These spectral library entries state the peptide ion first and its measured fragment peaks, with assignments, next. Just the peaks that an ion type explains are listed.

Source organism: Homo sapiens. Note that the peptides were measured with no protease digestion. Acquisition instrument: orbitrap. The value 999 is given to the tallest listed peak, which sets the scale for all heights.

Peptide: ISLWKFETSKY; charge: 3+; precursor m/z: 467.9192
102.055	79	imm E
120.081	579	imm F
136.076	999	imm Y
182.082	551	y1
198.125	36	internal-SK-H2O
216.135	244	internal-SK
249.123	94	internal-FE-CO
277.119	87	internal-FE
293.150	32	y2-NH3
310.176	108	y2
317.181	30	internal-TSK
379.223	94	b6-H2O^2+
397.209	72	y3
472.289	134	a4
498.255	138	y4
500.284	571	b4
609.295	76	y5-H2O
610.840	48	b10^2+
611.350	76	b5-NH3
627.293	73	y5
628.381	428	b5
774.368	47	y6
876.493	42	a7
904.485	46	b7
Conf.: 99%

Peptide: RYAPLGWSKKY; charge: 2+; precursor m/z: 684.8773
101.108	31	imm K
112.088	18	imm R-NH3
136.076	157	imm Y
159.092	113	imm W
171.113	17	internal-LG
182.082	60	y1
198.124	55	internal-SK-H2O
216.135	347	internal-SK
257.198	118	internal-KK
293.150	87	y2-NH3
310.177	467	y2
320.172	20	b2
344.229	49	internal-SKK
363.212	23	a3
391.209	115	b3
438.272	75	y3
525.304	46	y4
573.352	76	a5
585.826	25	b10-NH3^2+
601.343	140	b5
658.368	261	b6
669.375	28	internal-PLGWSK
675.872	23	precursor-H2O^2+
768.402	26	y6
816.452	298	a7
827.425	17	b7-NH3
844.445	444	b7
903.482	257	a8
913.471	71	b8-H2O
914.462	53	b8-NH3
931.481	613	b8
978.546	33	y8
1041.554	21	b9-H2O
1042.560	125	b9-NH3
1059.573	999	b9
1187.673	275	b10
1368.744	592	precursor
Conf.: 99%

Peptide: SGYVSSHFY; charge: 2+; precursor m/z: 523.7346
110.072	93	imm H
117.066	35	a2
120.081	252	imm F
136.076	999	imm Y
145.061	60	b2
182.082	48	y1
193.098	31	internal-GY-CO
221.093	19	internal-GY
225.098	42	internal-SH
235.144	87	internal-YV-CO
257.140	16	internal-HF-CO
263.139	13	internal-YV
285.135	46	internal-HF
308.125	157	b3
312.131	120	internal-SSH
329.150	18	y2
372.169	20	internal-SHF
411.200	48	internal-VSSH
459.200	82	internal-SSHF
466.212	57	y3
553.245	25	y4
640.273	162	y5
739.341	110	y6
Conf.: 99%

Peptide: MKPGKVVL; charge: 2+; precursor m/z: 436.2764
70.066	353	imm P
72.082	231	imm V
84.081	295	imm K-NH3
86.097	384	imm L/I
104.054	257	imm M
132.102	72	y1
231.171	37	y2
243.117	66	b2-NH3
260.143	211	b2
283.177	444	internal-KPG
382.245	751	internal-PGKV
384.262	30	internal-GKVV
458.335	32	y4
481.314	612	internal-PGKVV
515.356	41	y5
612.410	999	y6
740.506	39	y7
Conf.: 99%

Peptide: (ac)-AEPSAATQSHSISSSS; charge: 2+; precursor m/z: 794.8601
110.070	156	imm H
114.056	464	b1
157.098	267	internal-PS-CO
167.082	265	internal-PS-H2O
175.072	745	y2-H2O
185.093	404	internal-PS
193.082	699	y2
238.119	674	internal-PSA-H2O
243.097	320	b2
256.129	247	internal-PSA
262.103	159	y3-H2O
280.114	106	y3
327.167	407	internal-PSAA
340.150	156	b3
349.141	150	y4-H2O
409.173	242	b4-H2O
480.210	493	b5-H2O
556.272	84	internal-PSAATQ
569.262	131	b6
704.322	183	y7
780.362	141	b8-H2O
791.354	419	y8
867.393	154	b9-H2O
919.417	72	y9
1020.466	580	y10
1073.490	198	y11-H2O
1091.493	889	y11
1109.489	295	b11
1162.529	279	y12
1204.561	350	b12-H2O
1222.573	175	b12
1249.567	239	y13
1291.597	139	b13-H2O
1309.606	205	b13
1328.615	245	y14-H2O
1346.622	999	y14
1378.634	141	b14-H2O
Conf.: 99%